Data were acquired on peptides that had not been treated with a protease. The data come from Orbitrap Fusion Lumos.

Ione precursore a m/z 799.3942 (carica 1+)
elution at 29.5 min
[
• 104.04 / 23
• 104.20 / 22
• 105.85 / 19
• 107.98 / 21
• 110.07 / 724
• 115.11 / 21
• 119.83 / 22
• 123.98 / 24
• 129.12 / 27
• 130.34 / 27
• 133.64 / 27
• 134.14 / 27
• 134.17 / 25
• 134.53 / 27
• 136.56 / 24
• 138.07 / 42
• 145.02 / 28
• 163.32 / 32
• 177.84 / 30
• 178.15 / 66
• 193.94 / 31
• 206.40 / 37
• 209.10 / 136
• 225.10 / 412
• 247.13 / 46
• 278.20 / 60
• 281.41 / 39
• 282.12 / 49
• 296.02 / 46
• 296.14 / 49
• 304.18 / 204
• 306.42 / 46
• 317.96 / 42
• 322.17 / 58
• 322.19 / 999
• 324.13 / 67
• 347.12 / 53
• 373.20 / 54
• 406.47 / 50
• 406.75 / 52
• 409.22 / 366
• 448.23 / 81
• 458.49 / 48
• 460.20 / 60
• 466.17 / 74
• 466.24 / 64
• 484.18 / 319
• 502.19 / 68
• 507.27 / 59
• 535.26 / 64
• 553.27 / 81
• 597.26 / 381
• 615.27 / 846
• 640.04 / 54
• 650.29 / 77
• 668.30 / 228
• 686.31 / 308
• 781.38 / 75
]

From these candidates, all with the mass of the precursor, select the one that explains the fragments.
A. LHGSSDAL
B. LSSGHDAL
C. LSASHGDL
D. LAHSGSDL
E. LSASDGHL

It is D, LAHSGSDL.

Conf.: 99%
Peak annotations: 247.13 (y2 +DL) | 615.27 (y6) | 686.31 (y7 +A) | 322.19 (b3 +LAH) | 409.22 (b4 +S) | 466.24 (b5 +G) | 553.27 (b6 +S) | 668.30 (b7 +D) | 460.20 (y5-18) | 597.26 (y6-18) | 448.23 (b5-18) | 535.26 (b6-18) | 650.29 (b7-18) | 781.38 (prec-18) | 209.10 (internal AH) | 225.10 (internal HS) | 282.12 (internal HSG) | 296.14 (internal AHS) | 347.12 (internal SGSD) | 110.07 (Imm-H)